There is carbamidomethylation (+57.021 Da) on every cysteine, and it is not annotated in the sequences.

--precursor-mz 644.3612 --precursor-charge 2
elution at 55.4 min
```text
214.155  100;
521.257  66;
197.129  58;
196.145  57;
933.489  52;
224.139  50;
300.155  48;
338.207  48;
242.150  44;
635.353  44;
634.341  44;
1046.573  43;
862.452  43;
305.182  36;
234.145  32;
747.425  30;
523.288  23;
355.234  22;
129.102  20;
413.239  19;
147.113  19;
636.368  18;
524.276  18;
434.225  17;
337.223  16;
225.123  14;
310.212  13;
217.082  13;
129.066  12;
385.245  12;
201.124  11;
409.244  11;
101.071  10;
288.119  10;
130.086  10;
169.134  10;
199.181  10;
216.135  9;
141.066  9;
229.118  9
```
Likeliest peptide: QLLADIISEASK (0.99)
Precursor mass error: -0.3 ppm; Intensity explained: 84%; Protein: ATP-dependent 6-phosphofructokinase subunit alpha (PFK1, P16861); Location: 836-847; Organism: Saccharomyces cerevisiae; Precursor neutral mass: 1286.708 Da; Termini: one end was not made by the enzyme; Order not fixed by the main ion series: Q1-L2
Fragment annotation:
y1: 147.113
y2: 234.145
y3: 305.182
y4: 434.225
y5: 521.257
y6: 634.341
y7: 747.425
y8: 862.452
y9: 933.489
y10: 1046.573
b2: 242.150
b3: 355.234
y1-H2O: 129.102
y1-NH3: 130.086
y2-H2O: 216.135
b2-H2O: 224.139
b2-NH3: 225.123
b3-H2O: 337.223
b3-NH3: 338.207
b4-NH3: 409.244
b5-H2O: 523.288
b5-NH3: 524.276
b6-H2O: 636.368
a1: 101.071
a2: 214.155
precursor-H2O^2: 635.353
internal IS: 201.124
internal SE: 217.082
internal DI: 229.118
internal SEA: 288.119
internal LAD: 300.155
internal LLAD: 413.239

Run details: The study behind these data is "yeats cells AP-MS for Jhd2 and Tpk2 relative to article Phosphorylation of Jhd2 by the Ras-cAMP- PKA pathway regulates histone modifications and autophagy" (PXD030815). Sample organism: Saccharomyces cerevisiae. Yeast grown in YPD to OD600 1.0; bead-beater lysis; anti-FLAG or IgG bead pull-down of tagged bait; on-bead reduction, alkylation, trypsin digestion; C18 desalting; nanoLC (PepMap C18, 70 min gradient) on Q Exactive HF, DDA; Proteome Discoverer search with phosphosites. Sample details: material: affinity-purified protein complexes from cell lysate; medium: YPD rich medium; time: grown to OD600 1.0; extract: anti-FLAG or IgG bead affinity purification, on-bead trypsin digest. Digestion was done with trypsin. Instrument used: Q Exactive HF. Fragmentation used: HCD.